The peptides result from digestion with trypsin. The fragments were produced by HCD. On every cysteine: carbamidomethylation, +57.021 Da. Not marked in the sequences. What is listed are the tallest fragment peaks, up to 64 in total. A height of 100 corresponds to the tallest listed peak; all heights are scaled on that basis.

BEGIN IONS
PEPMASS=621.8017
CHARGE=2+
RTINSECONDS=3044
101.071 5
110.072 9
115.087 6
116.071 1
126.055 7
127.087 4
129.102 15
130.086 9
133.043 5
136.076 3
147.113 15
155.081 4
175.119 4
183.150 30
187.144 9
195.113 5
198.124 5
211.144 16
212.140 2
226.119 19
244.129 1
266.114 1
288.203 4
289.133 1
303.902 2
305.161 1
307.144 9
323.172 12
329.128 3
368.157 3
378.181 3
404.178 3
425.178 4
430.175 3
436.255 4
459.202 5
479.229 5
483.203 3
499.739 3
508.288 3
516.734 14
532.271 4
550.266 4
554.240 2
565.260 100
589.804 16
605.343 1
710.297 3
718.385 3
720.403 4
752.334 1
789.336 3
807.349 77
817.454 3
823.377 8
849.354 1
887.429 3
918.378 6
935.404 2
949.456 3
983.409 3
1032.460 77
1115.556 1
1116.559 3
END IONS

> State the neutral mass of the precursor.
1241.589 Da [(m/z − 1.00728) × 2].

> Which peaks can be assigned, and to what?
147.113 → y1
307.144 → y2
378.181 → y3
479.229 → y4
550.266 → y5
710.297 → y6
807.349 → y7
404.178 → y7(2+)
935.404 → y8
1032.460 → y9
516.734 → y9(2+)
565.260 → y10(2+)
211.144 → b2
436.255 → b4
129.102 → y1-H2O
130.086 → y1-NH3
289.133 → y2-H2O
789.336 → y7-H2O
918.378 → y8-NH3
459.202 → y8-H2O(2+)
183.150 → a2
195.113 → int. PP
198.124 → int. PQ-CO
226.119 → int. PQ
244.129 → int. ATA
323.172 → int. PPQ
329.128 → int. PCA
430.175 → int. PCAT
483.203 → int. PQPC
554.240 → int. PQPCA
101.071 → immonium Q
133.043 → immonium C(cam)

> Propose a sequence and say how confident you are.
1. LPPQPCATACK (confident, 99%)

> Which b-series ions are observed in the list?
b2 and b4.

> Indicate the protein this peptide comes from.
Keratin, type I cuticular Ha6 (KRT36, O76013), residues 404 to 414.

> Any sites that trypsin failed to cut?
Missed sites: 0.

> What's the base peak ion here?
That's y10(2+) at m/z 565.260, in other words the last 10 residues (PPQPCATACK), charge 2+.